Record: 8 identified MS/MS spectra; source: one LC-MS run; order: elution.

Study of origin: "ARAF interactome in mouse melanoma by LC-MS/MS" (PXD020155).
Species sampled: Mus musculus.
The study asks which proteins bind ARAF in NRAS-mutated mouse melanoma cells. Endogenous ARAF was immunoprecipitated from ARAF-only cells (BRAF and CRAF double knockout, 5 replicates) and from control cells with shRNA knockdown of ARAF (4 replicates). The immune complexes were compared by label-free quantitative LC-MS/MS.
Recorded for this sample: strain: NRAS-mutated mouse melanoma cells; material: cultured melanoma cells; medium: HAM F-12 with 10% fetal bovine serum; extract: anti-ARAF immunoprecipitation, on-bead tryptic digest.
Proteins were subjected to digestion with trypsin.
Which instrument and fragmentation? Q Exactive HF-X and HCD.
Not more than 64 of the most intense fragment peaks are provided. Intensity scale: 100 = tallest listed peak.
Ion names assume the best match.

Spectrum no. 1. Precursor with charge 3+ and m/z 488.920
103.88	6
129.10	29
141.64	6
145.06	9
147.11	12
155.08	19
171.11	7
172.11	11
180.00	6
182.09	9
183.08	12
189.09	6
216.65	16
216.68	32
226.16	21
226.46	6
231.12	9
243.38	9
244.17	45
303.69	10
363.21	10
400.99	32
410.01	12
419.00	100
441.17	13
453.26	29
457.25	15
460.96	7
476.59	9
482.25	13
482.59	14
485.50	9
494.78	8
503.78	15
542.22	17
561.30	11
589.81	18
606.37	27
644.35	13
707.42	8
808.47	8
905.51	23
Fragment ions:
y1	147.11
y2	244.17
y5	606.37
y5 2+	303.69
y6	707.42
y7	808.47
y8	905.51
y8 2+	453.26
y9 2+	503.78
y10 2+	561.30
y11 2+	589.81
y1-H2O	129.10
y2-H2O	226.16
y3-H2O	363.21
y9-H2O 2+	494.78
b2-H2O	182.09
b2-NH3	183.08
b5-H2O	441.17
b6-H2O	542.22
a2	172.11
Best hit: QASGDTPTTPKHPK
Certainty: high
Other possibilities: none in contention
Mods: none
Formula: C62H101N19O22
Monoisotopic mass: 1463.7369 Da
Order not shown by the fragments: Q1-S3, P10-H12

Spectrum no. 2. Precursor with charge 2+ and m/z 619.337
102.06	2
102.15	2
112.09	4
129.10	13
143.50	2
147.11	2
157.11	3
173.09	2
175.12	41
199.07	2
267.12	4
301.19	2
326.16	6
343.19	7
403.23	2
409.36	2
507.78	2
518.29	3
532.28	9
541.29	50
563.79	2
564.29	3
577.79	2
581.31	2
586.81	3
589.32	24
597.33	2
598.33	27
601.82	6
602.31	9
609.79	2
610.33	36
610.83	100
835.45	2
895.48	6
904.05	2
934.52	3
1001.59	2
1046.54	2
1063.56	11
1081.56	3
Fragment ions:
y1	175.12
y3	403.23
y7	895.48
b2	343.19
b6	835.45
b7	934.52
b8	1063.56
b8 2+	532.28
y1-H2O	157.11
b2-NH3	326.16
b8-NH3	1046.54
p-H2O 2+	610.33
p-NH3 2+	610.83
immonium E	102.06
immonium R-NH3	112.09
Best hit: WRHQARVER
Certainty: fairly high
Other possibilities: none in contention
Mods: none
Formula: C53H84N22O13
Monoisotopic mass: 1236.6588 Da
Order not shown by the fragments: W1-R2, H3-R6

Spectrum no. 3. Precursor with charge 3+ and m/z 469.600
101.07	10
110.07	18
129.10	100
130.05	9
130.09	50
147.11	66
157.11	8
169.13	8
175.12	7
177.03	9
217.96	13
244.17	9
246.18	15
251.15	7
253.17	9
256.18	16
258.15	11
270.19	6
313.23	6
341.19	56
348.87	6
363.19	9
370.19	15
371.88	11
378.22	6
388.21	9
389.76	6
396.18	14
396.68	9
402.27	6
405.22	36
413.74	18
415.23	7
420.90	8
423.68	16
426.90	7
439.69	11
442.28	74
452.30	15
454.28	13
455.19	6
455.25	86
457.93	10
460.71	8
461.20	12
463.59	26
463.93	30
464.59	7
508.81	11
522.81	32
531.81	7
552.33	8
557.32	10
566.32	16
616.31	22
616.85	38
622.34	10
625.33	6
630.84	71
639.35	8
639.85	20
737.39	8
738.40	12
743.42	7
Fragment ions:
y1	147.11
y3	363.19
b2	256.18
b4	452.30
b7 2+	389.76
b8 2+	454.28
b9 2+	522.81
b10 2+	566.32
b11 2+	630.84
y1-H2O	129.10
y1-NH3	130.09
y2-H2O	258.15
y11-H2O 2+	616.85
b10-H2O 2+	557.32
b11-NH3 2+	622.34
p-H2O 3+	463.59
p-NH3 3+	463.93
immonium H	110.07
Best hit: RVPVLGREHSEK
Certainty: high
Other possibilities: none in contention
Mods: none
Formula: C60H103N21O18
Monoisotopic mass: 1405.7790 Da
Order not shown by the fragments: R1-V2, P3-V4, L5-R7

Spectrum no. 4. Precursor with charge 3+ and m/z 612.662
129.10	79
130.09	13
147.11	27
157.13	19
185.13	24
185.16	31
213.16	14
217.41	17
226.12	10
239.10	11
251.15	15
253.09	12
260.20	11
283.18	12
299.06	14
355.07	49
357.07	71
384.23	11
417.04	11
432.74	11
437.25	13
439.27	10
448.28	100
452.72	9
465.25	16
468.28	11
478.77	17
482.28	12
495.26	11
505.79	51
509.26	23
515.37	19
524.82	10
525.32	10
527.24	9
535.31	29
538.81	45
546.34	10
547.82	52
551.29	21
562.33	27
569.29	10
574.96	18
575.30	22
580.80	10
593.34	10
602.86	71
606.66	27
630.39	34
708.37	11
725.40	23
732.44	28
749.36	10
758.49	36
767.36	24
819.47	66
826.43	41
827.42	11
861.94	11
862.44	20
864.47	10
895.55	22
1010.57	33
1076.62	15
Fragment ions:
y1	147.11
y5	546.34
y7	732.44
y8	819.47
y9 2+	478.77
y10 2+	535.31
y13 2+	725.40
y15 2+	826.43
y15 3+	551.29
y16 2+	861.94
y16 3+	574.96
b2	185.13
b7	767.36
b9 2+	509.26
y1-H2O	129.10
y1-NH3	130.09
b7-H2O	749.36
b8-H2O	862.44
a2	157.13
p-H2O 3+	606.66
y16 3+ iso1	575.30
Best hit: LASDHKDIHSSVSRVGK
Certainty: high
Other possibilities: none in contention
Mods: none
Formula: C77H130N26O26
Monoisotopic mass: 1834.9650 Da
Order not shown by the fragments: S3-D4, H5-D7, S11-V12, S13-G16

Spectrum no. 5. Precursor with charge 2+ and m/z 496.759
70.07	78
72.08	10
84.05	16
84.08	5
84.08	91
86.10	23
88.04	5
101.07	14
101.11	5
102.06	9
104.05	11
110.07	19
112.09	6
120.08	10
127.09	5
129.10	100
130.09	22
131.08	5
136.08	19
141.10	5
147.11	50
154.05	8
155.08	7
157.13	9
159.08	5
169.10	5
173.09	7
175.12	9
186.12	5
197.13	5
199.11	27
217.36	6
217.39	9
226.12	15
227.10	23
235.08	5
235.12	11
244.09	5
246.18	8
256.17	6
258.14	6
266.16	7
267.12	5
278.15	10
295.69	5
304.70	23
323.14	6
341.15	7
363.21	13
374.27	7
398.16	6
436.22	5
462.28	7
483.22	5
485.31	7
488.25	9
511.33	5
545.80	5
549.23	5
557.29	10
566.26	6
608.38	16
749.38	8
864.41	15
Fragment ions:
y1	147.11
y2	278.15
y4	436.22
y7	749.38
y8	864.41
b5	557.29
y1-H2O	129.10
y1-NH3	130.09
b2-H2O	226.12
b2-NH3	227.10
a1	101.11
p-NH3 2+	488.25
immonium E-H2O	84.05
immonium K-NH3	84.08
immonium L/I	86.10
immonium D	88.04
immonium E	102.06
immonium M	104.05
Best hit: KDALESAMK
Certainty: high
Other possibilities: none in contention
Mods: none
Formula: C41H73N11O15S
Monoisotopic mass: 991.5008 Da
Order not shown by the fragments: A3-E5, S6-A7

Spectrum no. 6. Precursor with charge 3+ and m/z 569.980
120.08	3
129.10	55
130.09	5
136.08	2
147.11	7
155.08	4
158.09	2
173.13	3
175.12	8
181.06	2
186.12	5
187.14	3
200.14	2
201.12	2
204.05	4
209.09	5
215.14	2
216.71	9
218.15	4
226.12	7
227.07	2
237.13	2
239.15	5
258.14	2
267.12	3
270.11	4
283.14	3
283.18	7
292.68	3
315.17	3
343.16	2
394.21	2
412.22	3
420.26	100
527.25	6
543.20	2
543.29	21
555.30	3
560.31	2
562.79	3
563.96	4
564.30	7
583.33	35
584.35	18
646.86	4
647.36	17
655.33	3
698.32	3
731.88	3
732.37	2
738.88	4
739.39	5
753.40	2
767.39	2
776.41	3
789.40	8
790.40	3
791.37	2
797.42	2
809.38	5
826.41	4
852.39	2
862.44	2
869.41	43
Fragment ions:
y1	175.12
y5	584.35
y5 2+	292.68
y7 2+	420.26
y10 2+	583.33
b2	215.14
b5	543.29
b8	869.41
b10 2+	562.79
b13 2+	731.88
y1-NH3	158.09
y13-NH3 2+	738.88
y14-NH3 2+	789.40
b8-NH3	852.39
a2	187.14
p-NH3 3+	564.30
y13-NH3 2+ iso1	739.39
Best hit: LTGRDPNDVRPIQAR
Certainty: fairly high
Other possibilities: none in contention
Mods: none
Formula: C71H122N26O23
Monoisotopic mass: 1706.9176 Da
Order not shown by the fragments: L1-T2, G3-D5, P6-D8, V9-R10, P11-Q13

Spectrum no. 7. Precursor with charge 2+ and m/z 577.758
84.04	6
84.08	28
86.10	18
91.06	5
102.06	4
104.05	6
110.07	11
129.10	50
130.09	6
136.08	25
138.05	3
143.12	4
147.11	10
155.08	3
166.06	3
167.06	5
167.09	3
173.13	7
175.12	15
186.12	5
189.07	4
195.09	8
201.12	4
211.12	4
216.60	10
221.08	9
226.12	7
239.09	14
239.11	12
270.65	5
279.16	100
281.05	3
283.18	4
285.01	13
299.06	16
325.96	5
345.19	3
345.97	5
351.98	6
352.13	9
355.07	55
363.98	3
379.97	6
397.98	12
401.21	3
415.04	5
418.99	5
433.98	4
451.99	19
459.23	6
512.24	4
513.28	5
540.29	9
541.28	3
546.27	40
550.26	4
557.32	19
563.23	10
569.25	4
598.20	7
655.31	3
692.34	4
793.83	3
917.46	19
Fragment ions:
y1	175.12
y4	557.32
y4 2+	279.16
y8 2+	512.24
b2	189.07
b3	352.13
b5	598.20
y4-NH3	540.29
y4-NH3 2+	270.65
y5-NH3	655.31
p-NH3 2+	569.25
immonium E-H2O	84.04
immonium E	102.06
immonium M	104.05
immonium Y	136.08
Best hit: MGYMDPRER
Certainty: fairly high
Other possibilities: none in contention
Mods: none
Formula: C47H75N15O15S2
Monoisotopic mass: 1153.5008 Da
Order not shown by the fragments: M4-D5, P6-E8

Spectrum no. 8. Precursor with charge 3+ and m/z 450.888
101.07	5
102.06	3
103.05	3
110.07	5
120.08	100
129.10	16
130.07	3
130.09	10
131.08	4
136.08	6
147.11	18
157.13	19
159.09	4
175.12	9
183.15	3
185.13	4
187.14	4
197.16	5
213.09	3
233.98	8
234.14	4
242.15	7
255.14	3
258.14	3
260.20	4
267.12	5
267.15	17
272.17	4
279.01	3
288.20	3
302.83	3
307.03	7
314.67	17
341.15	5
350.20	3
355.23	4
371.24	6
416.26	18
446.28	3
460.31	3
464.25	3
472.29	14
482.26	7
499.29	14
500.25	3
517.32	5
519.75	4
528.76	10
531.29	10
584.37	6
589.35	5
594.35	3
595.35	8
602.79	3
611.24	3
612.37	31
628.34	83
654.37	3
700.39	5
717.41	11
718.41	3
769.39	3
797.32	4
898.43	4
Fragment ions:
y1	147.11
y2	260.20
y3	446.28
y4	517.32
y5	654.37
y6	769.39
y7	898.43
y8 2+	500.25
y9 2+	528.76
y1-H2O	129.10
y1-NH3	130.09
y9-H2O 2+	519.75
a2	267.15
immonium E	102.06
immonium H	110.07
immonium F	120.08
immonium W	159.09
Best hit: FFGTEDHAWIK
Certainty: high
Other possibilities: none in contention
Mods: none
Formula: C65H87N15O17
Monoisotopic mass: 1349.6404 Da
Order not shown by the fragments: none
Another precursor seems to contribute: KELQLIPDQLR [z=3] - y1 175.12, b2 258.14, y2 288.20, y3 416.26, b4 499.29, y4 531.29, b5 612.37, y5 628.34